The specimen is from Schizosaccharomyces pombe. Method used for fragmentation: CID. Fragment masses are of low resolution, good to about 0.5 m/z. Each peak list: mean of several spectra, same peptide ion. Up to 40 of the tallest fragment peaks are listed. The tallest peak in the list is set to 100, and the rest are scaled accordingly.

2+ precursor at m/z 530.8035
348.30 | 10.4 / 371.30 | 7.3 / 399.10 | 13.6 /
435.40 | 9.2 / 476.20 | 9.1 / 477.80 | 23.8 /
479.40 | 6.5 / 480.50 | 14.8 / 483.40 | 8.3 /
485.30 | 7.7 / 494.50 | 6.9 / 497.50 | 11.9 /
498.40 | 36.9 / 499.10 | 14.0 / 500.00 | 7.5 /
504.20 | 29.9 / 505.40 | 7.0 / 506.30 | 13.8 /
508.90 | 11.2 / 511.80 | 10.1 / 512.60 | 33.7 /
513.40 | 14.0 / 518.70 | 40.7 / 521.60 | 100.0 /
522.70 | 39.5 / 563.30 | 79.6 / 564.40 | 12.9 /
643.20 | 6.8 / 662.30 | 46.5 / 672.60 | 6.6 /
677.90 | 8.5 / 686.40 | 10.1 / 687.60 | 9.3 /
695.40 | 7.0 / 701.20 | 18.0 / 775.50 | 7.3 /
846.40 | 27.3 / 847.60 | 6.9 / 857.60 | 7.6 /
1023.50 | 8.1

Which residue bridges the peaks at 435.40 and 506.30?
A gap of 70.90 fits alanine (A), residue mass 71.04.

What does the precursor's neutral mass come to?
It comes to 1059.592 Da, via (m/z − 1.00728) × 2.

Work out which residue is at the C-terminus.
Lysine [K].

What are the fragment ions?
m/z 348.30: y4
m/z 435.40: y5
m/z 506.30: y6
m/z 563.30: y7
m/z 662.30: y8
m/z 775.50: y9
m/z 846.40: y10
m/z 399.10: b4
m/z 498.40: b5
m/z 857.60: b10
m/z 480.50: b5-H2O
m/z 695.40: b8-H2O
m/z 371.30: a4
m/z 521.60: precursor-H2O²⁺
m/z 564.40: y7+i
m/z 847.60: y10+i

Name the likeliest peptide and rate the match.
ITALVGASGSGK
Probability correct: 99%

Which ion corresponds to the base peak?
Peak m/z 521.60 -> precursor-H2O²⁺: the whole peptide after loss of water.

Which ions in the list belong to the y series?
y4, y5, y6, y7, y8, y9 and y10.